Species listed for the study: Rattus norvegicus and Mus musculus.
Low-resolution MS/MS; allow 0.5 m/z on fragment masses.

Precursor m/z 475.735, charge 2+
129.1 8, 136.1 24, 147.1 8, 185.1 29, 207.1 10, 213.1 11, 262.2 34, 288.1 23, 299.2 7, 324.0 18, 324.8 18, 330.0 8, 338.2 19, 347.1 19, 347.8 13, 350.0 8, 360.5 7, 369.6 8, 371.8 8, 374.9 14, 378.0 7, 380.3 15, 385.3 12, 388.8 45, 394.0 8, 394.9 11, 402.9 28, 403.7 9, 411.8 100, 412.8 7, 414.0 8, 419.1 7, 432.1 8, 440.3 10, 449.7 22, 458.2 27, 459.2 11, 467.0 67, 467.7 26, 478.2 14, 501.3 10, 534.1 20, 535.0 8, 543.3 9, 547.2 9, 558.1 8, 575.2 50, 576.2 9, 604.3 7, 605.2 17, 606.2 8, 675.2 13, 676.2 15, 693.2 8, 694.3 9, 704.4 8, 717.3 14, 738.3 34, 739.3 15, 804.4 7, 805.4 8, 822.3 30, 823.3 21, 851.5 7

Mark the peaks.
129.1,y1-18
147.1,y1
330.0,b3-17
338.2,y6^2+ or b6^2+
347.1,b3
411.8,y7^2+
467.0,precursor-18^2+
547.2,b5
604.3,y5
675.2,b6 or y6
805.4,y7-17
822.3,y7
823.3,y7 M+1

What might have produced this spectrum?
QM[Oxidation]AAEKEK
Match probability: 90%